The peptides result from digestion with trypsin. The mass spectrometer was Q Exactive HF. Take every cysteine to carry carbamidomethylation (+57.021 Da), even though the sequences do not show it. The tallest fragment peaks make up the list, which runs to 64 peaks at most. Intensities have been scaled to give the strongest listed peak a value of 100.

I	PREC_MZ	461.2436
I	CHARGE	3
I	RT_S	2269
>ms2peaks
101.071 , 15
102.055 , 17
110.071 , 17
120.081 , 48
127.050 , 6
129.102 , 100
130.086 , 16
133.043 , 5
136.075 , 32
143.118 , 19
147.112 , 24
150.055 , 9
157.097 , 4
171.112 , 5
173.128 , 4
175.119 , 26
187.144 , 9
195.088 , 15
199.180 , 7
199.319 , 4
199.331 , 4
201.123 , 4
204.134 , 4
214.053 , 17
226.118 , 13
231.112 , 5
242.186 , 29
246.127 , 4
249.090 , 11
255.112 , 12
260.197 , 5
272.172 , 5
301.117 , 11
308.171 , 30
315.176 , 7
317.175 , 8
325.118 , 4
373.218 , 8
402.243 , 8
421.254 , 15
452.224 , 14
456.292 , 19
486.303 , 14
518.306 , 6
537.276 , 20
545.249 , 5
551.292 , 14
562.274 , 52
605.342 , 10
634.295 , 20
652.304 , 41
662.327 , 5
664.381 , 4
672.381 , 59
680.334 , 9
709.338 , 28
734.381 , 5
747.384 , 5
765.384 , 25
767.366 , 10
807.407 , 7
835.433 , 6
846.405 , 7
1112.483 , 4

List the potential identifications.
GHLIPPSEVNYR
Estimated confidence: confident, 99%

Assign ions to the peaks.
102.055 → Imm-E
110.071 → Imm-H
136.075 → Imm-Y
175.119 → y1
195.088 → b2
308.171 → b3
421.254 → b4
452.224 → y3
518.306 → b5
551.292 → y4
662.327 → y5-H2O
680.334 → y5
767.366 → y6
846.405 → y7-H2O

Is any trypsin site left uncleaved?
Count: 0.